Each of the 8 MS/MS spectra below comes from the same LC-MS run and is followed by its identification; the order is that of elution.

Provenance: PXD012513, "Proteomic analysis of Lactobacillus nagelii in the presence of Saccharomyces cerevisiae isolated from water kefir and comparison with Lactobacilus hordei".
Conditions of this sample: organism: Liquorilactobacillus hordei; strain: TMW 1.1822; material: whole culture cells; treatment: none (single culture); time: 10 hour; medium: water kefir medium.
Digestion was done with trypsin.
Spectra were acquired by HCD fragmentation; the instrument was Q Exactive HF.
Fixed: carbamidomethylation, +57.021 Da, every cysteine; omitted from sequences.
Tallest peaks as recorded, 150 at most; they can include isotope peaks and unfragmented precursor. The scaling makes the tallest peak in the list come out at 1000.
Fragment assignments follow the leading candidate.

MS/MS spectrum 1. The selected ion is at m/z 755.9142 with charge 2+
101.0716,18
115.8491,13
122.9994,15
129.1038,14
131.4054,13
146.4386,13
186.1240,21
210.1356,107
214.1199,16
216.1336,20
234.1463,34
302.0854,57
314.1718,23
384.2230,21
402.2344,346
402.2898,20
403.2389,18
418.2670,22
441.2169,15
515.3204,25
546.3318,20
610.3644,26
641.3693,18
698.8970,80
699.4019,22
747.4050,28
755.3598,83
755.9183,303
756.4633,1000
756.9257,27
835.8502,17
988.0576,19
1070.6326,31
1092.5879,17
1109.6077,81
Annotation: 234.1463 y2 +SK | 402.2344 y4 +PA | 515.3204 y5 +I | 1070.6326 y10 | 698.8970 y13(2+) +PQT | 441.2169 b4 | 1109.6077 b10 | 129.1038 y1-H2O | 216.1336 y2-H2O | 384.2230 y4-H2O | 641.3693 y12-H2O(2+) | 1092.5879 b10-NH3 | 747.4050 parent-NH3(2+) | 755.9183 parent(2+) | 186.1240 internal GK | 101.0716 imm(Q) | 403.2389 y4 isotope | 699.4019 y13(2+) isotope
Hits:
1. NPQTGKEIQIPASK (prob. 0.90)
Chemical formula: C65H111N19O22

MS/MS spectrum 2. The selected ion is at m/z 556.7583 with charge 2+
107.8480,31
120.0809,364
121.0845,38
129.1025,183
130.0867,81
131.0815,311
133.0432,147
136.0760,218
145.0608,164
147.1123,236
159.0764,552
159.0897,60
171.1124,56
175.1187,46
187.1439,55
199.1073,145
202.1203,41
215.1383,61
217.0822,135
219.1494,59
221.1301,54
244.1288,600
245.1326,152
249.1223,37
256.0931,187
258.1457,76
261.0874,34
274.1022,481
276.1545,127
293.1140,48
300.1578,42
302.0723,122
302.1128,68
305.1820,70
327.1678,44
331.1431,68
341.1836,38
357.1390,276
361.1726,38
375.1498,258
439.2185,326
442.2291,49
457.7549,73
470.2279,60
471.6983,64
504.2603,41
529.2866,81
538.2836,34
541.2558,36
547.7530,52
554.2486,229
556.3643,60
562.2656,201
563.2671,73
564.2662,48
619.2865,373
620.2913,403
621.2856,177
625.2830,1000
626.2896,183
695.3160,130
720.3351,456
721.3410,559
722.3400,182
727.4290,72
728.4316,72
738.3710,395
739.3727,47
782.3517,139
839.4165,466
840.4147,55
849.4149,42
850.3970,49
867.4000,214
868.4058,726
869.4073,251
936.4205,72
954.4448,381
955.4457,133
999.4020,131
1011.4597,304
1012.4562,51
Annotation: 147.1123 y1 +K | 276.1545 y2 +E | 439.2185 y3 +Y | 554.2486 y4 +D | 625.2830 y5 +A | 738.3710 y6 +I | 839.4165 y7 +T | 954.4448 y8 +D | 1011.4597 y9 +G | 159.0764 b2 +TG | 274.1022 b3 +D | 375.1498 b4 +T | 129.1025 y1-H2O | 130.0867 y1-NH3 | 258.1457 y2-H2O | 721.3410 y6-NH3 | 361.1726 y6-NH3(2+) | 936.4205 y8-H2O | 256.0931 b3-H2O | 357.1390 b4-H2O | 470.2279 b5-H2O | 541.2558 b6-H2O | 131.0815 a2 | 547.7530 parent-H2O(2+) | 187.1439 internal TI-CO | 215.1383 internal TI | 217.0822 internal DT | 293.1140 internal YE | 300.1578 internal IAD | 136.0760 imm(Y) | 626.2896 y5 isotope | 722.3400 y6-NH3 isotope | 739.3727 y6 isotope | 840.4147 y7 isotope | 955.4457 y8 isotope | 1012.4562 y9 isotope
Hits:
1. TGDTIADYEK (prob. 0.99)
Chemical formula: C47H73N11O20

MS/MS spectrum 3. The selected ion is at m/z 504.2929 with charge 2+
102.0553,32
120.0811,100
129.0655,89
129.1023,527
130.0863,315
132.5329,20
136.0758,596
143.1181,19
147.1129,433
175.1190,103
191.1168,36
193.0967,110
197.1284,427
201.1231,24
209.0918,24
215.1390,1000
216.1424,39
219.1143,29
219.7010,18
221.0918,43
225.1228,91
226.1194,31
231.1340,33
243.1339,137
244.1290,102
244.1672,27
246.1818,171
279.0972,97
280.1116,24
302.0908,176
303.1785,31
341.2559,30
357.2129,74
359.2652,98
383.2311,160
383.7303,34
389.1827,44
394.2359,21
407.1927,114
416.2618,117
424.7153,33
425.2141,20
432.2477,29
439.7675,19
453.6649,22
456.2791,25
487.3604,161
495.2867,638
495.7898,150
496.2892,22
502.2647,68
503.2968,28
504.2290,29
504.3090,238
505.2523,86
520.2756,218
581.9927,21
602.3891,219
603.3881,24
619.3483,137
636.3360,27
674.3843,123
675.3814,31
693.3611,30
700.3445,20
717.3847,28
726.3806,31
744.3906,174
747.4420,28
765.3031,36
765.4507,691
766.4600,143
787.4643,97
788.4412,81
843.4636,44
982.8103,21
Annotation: 147.1129 y1 +K | 246.1818 y2 +V | 359.2652 y3 +I | 487.3604 y4 +K | 602.3891 y5 +D | 765.4507 y6 +Y | 383.2311 y6(2+) | 439.7675 y7(2+) +I | 243.1339 b2 +EI | 129.1023 y1-H2O | 130.0863 y1-NH3 | 341.2559 y3-H2O | 747.4420 y6-H2O | 225.1228 b2-H2O | 744.3906 b6-H2O | 843.4636 b7-H2O | 102.0553 a1 | 215.1390 a2 | 495.2867 parent-H2O(2+) | 244.1290 internal DK | 279.0972 internal YD | 357.2129 internal DKI | 407.1927 internal YDK | 456.2791 internal DKIV | 520.2756 internal IYDK | 136.0758 imm(Y) | 216.1424 a2 isotope | 383.7303 y6(2+) isotope | 495.7898 parent-H2O(2+) isotope | 496.2892 parent-H2O(2+) 2nd isotope | 603.3881 y5 isotope | 766.4600 y6 isotope
Hits:
1. EIYDKIVK (prob. 0.99)
Chemical formula: C47H78N10O14

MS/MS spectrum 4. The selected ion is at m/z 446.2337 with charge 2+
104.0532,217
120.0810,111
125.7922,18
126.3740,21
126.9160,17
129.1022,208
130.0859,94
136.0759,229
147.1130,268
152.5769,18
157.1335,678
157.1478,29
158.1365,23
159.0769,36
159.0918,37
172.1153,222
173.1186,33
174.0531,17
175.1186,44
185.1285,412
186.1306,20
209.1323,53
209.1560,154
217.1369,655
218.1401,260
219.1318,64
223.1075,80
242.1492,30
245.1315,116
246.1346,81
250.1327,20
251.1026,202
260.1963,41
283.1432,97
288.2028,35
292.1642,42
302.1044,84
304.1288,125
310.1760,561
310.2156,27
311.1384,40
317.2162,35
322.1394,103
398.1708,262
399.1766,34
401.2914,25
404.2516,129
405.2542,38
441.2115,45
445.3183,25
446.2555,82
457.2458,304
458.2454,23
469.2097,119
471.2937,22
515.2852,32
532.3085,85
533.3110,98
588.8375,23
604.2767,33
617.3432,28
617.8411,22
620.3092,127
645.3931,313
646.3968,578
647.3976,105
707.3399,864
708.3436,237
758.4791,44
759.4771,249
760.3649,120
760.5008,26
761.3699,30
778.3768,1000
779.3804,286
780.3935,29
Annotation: 147.1130 y1 +K | 310.1760 y2 +Y | 457.2458 y3 +F | 620.3092 y4 +Y | 707.3399 y5 +S | 778.3768 y6 +A | 185.1285 b2 +IA | 129.1022 y1-H2O | 130.0859 y1-NH3 | 292.1642 y2-H2O | 760.3649 y6-H2O | 157.1335 a2 | 159.0769 internal AS | 223.1075 internal SY-CO | 251.1026 internal SY | 283.1432 internal YF-CO | 304.1288 internal ASY-H2O | 311.1384 internal YF | 322.1394 internal ASY | 398.1708 internal SYF | 469.2097 internal ASYF | 120.0810 imm(F) | 136.0759 imm(Y) | 158.1365 a2 isotope | 186.1306 b2 isotope | 399.1766 internal SYF isotope | 458.2454 y3 isotope | 708.3436 y5 isotope | 761.3699 y6-H2O isotope | 779.3804 y6 isotope
Hits:
1. IASYFYK (prob. 0.99)
Chemical formula: C45H62N8O11
Further peaks fit a co-eluting peptide: MLLQSGIK (2+, m/z 445.26): 245.1315 b2 | 260.1963 y2 | 317.2162 y3 | 404.2516 y4 | 532.3085 y5 | 645.3931 y6 | 758.4791 y7

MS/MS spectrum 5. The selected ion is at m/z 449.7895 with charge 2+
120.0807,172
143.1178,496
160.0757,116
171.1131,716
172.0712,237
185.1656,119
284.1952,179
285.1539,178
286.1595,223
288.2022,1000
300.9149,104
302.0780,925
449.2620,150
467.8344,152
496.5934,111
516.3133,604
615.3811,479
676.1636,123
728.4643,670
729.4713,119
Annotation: 288.2022 y2 +LR | 516.3133 y4 +ID | 615.3811 y5 +V | 728.4643 y6 +L | 171.1131 b2 +VA | 284.1952 b3 +L | 143.1178 a2 | 729.4713 y6 isotope
Hits:
1. VALVIDLR (prob. 0.99)
Chemical formula: C41H75N11O11

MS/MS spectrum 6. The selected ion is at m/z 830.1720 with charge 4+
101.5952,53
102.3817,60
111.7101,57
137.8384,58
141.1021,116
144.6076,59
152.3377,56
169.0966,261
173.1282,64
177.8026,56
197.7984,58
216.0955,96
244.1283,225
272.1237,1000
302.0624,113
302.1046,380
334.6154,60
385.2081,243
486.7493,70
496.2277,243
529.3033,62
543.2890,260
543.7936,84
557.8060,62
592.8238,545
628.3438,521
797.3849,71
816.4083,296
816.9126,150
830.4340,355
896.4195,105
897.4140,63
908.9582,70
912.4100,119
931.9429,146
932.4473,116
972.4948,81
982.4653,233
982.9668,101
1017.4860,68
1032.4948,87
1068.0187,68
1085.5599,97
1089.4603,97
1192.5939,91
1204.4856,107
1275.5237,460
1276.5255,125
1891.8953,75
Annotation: 816.4083 y15(2+) | 896.4195 y16(2+) +C | 931.9429 y17(2+) +A | 982.4653 y18(2+) +T | 169.0966 b2 +AP | 972.4948 b9 | 486.7493 b9(2+) | 1085.5599 b10 +I | 543.2890 b10(2+) | 592.8238 b11(2+) +V | 628.3438 b12(2+) +A | 141.1021 a2 | 543.7936 b10(2+) isotope | 816.9126 y15(2+) isotope | 932.4473 y17(2+) isotope | 982.9668 y18(2+) isotope
Hits:
1. APVSSNRPYIVAVTACPTGIAHTYMAEEALK (prob. 0.90)
Chemical formula: C146H233N39O45S2

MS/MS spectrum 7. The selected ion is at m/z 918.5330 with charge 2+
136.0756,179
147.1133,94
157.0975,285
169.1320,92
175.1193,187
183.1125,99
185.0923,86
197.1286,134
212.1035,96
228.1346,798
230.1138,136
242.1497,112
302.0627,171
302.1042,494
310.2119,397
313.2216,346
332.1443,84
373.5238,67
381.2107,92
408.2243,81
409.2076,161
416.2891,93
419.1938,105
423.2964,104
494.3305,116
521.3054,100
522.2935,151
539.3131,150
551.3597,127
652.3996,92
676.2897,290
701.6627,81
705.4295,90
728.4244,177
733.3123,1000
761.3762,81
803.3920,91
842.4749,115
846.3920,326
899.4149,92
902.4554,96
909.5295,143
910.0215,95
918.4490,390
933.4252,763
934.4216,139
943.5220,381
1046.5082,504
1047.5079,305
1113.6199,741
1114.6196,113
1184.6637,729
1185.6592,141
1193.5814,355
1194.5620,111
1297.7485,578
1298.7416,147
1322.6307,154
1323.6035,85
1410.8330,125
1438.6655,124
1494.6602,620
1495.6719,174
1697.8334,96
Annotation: 147.1133 y1 +K | 416.2891 y4 +GLV | 728.4244 y8 | 842.4749 y9 +N | 943.5220 y10 +T | 1113.6199 y12 +GI | 1184.6637 y13 +A | 1297.7485 y14 +L | 1410.8330 y15 +I | 230.1138 b2 +QT | 539.3131 b5 +PVI | 652.3996 b6 +L | 212.1035 b2-H2O | 408.2243 b4-H2O | 409.2076 b4-NH3 | 521.3054 b5-H2O | 522.2935 b5-NH3 | 705.4295 b7-H2O | 909.5295 parent-H2O(2+) | 242.1497 internal LAG | 310.2119 internal PVI | 423.2964 internal PVIL | 494.3305 internal PVILA | 551.3597 internal PVILAG | 1114.6196 y12 isotope | 1185.6592 y13 isotope | 1298.7416 y14 isotope
Hits:
1. QTPVILAGITNPSGAGLVK (prob. 0.99)
Chemical formula: C82H142N22O25

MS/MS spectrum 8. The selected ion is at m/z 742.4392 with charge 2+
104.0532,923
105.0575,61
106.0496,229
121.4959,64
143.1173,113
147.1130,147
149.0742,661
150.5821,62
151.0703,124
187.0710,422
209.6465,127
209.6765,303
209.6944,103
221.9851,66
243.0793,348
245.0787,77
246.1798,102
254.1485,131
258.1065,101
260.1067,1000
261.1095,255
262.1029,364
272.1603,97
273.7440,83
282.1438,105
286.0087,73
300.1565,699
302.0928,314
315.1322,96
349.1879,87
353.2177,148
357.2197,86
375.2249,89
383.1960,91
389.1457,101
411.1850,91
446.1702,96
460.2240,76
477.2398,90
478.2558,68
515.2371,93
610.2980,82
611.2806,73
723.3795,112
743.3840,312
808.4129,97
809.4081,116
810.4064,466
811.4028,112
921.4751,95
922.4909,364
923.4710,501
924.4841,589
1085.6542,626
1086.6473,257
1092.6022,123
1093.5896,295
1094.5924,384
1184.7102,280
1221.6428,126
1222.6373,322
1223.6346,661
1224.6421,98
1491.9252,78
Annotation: 147.1130 y1 +K | 246.1798 y2 +V | 375.2249 y3 +E | 1085.6542 y10 | 1184.7102 y11 +V | 187.0710 b2 +EG | 300.1565 b3 +L | 357.2197 y3-H2O | 282.1438 b3-H2O | 272.1603 a3
Hits:
1. EGLVGSNLLLLEVK (prob. 0.90)
Chemical formula: C67H118N16O21